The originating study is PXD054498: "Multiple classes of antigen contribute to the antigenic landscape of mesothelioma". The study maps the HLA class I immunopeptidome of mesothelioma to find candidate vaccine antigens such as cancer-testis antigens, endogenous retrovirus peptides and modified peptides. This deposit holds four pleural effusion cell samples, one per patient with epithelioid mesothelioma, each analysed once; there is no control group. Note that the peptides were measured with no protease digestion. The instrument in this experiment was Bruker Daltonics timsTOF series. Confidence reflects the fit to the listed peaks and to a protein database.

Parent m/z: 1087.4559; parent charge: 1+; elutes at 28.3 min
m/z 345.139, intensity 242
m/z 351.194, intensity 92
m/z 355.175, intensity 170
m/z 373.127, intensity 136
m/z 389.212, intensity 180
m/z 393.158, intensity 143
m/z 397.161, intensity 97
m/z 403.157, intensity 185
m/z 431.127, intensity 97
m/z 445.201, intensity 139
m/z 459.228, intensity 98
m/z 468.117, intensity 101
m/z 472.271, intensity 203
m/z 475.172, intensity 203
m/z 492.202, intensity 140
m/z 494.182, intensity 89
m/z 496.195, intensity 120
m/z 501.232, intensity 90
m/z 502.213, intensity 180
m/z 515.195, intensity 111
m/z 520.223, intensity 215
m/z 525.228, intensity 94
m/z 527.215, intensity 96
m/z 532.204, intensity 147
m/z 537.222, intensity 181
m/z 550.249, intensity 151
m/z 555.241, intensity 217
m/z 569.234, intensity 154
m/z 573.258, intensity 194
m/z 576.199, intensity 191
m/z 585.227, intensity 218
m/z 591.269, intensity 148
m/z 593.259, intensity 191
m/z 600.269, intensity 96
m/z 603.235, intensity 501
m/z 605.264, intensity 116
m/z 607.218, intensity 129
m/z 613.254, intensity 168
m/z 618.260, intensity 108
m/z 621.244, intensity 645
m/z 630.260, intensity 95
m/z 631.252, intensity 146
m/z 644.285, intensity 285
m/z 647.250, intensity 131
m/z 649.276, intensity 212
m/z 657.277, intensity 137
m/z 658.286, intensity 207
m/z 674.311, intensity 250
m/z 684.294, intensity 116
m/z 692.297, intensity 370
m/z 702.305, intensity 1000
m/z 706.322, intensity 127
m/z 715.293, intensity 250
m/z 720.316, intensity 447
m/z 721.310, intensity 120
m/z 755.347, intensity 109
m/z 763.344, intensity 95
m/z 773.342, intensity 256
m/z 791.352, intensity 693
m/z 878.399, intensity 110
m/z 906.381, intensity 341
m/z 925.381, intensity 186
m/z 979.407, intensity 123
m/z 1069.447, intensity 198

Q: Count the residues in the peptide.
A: Peptide length = 10 residues.

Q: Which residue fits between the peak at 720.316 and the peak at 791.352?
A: A difference of 71.036 is observed; it matches alanine (A), residue mass 71.037.

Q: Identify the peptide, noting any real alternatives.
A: AEGDFTVADY - almost certain

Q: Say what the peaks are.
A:
| m/z | ion |
|---|---|
| 345.139 | a4 |
| 373.127 | b4 |
| 550.249 | y5-H2O |
| 593.259 | a6 |
| 603.235 | b6-H2O |
| 621.244 | b6 |
| 702.305 | b7-H2O |
| 720.316 | b7 |
| 721.310 | b7 M+1 |
| 773.342 | b8-H2O |
| 791.352 | b8 |
| 906.381 | b9 |
| 1069.447 | p-H2O |

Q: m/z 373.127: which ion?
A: m/z 373.127 is assigned as b4, that is, the first 4 residues (AEGD), charge 1+.

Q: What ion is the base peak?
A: At m/z 702.305: b7-H2O, corresponding to the first 7 residues (AEGDFTV), charge 1+ after loss of water.

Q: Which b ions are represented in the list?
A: b4, b6, b7, b8 and b9.